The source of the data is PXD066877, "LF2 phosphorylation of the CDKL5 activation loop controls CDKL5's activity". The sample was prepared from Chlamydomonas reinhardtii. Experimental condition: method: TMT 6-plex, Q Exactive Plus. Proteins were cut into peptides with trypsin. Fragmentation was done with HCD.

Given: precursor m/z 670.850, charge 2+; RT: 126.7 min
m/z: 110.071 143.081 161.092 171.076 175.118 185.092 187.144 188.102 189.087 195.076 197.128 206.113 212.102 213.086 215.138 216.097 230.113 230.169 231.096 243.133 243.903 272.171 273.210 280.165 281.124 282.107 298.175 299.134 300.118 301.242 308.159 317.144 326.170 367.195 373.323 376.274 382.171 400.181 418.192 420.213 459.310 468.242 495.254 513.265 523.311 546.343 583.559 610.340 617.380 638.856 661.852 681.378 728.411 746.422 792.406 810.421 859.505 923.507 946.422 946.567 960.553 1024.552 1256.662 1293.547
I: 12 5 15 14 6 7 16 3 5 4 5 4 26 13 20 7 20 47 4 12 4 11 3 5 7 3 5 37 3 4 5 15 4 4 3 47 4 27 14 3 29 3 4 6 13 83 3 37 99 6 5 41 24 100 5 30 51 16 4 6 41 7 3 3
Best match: TSQTLEASM(ox)K(tmt) - almost certain, 99%
Mods: oxidation on M9 and a TMT 6/10/11-plex tag on K10
Elemental formula: C52[13C]4H98N13[15N]O21S
Monoisotopic mass: 1339.6856 Da
Explained intensity: 73%
Peak labels:
- 376.274: y1
- 523.311: y2
- 610.340: y3
- 681.378: y4
- 810.421: y5
- 923.507: y6
- 1024.552: y7
- 189.087: b2
- 317.144: b3
- 418.192: b4
- 459.310: y2-CH4SO
- 546.343: y3-CH4SO
- 617.380: y4-CH4SO
- 746.422: y5-CH4SO
- 792.406: y5-H2O
- 859.505: y6-CH4SO
- 960.553: y7-CH4SO
- 171.076: b2-H2O
- 299.134: b3-H2O
- 300.118: b3-NH3
- 400.181: b4-H2O
- 513.265: b5-H2O
- 161.092: a2
- 230.169: cleaved tag